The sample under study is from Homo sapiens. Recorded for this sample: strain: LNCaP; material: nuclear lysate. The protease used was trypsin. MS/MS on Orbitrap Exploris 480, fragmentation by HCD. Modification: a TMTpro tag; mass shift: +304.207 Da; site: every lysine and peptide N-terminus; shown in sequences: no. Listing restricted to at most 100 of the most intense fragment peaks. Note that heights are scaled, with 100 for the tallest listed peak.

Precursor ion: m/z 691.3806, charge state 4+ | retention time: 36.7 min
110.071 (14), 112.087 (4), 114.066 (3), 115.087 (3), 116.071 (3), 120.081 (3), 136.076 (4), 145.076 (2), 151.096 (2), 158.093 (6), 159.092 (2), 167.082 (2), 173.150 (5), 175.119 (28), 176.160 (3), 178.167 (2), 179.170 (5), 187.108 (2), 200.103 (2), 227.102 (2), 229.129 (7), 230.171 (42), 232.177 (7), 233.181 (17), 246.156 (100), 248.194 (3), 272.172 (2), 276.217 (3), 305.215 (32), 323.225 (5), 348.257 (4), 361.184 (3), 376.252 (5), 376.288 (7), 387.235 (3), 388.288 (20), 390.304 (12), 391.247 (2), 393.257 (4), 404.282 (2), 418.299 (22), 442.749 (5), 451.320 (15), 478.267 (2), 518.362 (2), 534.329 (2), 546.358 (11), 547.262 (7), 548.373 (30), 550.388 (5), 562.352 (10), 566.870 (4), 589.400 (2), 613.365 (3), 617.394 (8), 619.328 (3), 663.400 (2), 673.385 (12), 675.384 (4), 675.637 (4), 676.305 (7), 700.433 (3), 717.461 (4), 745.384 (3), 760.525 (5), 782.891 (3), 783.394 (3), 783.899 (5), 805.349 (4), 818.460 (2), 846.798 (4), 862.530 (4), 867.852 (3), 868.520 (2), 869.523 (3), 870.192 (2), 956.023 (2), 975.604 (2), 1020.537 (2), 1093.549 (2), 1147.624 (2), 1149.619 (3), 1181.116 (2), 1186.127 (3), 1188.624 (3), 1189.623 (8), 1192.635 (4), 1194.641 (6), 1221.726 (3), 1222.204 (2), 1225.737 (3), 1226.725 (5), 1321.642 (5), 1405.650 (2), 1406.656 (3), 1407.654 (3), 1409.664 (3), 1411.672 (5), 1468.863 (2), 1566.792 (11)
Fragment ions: [(175.119, "y1+ +R"), (246.156, "y2+ +A"), (361.184, "y3+ +D"), (547.262, "y4+ +W"), (676.305, "y5+ +E"), (805.349, "y6+ +E"), (619.328, "y7++ +K"), (1566.792, "y10+ +PMT"), (783.899, "y10++"), (418.299, "b1+ +I"), (546.358, "b2+ +Q"), (617.394, "b3+ +A"), (158.093, "y1-NH3+"), (229.129, "y2-NH3+"), (700.433, "b4-CH4SO+"), (390.304, "a1+"), (518.362, "a2+"), (589.400, "a3+"), (675.384, "prec-CH4SO++++"), (663.400, "int(TKE)"), (1020.537, "int(PMTKEE)"), (112.087, "R-NH3 immonium"), (159.092, "W immonium"), (305.215, "cleaved tag"), (675.637, "prec-CH4SO++++ isotope")]
Peptide call: IQAM(ox)KPMTKEEWDAR
Estimated probability: 99%
Formula: C103[13C]21H203N25[15N]6O34S2
Monoisotopic mass: 2761.5077 Da
Precursor mass error: -5.2 ppm
Cleavages seen: 11 of 14
Protein match: ADP-ribosylation factor-like protein 6-interacting protein 4 (ARL6IP4, Q66PJ3)
Protein positions: 166-180
Protein's organism: Homo sapiens
Neutral mass: 2761.493 Da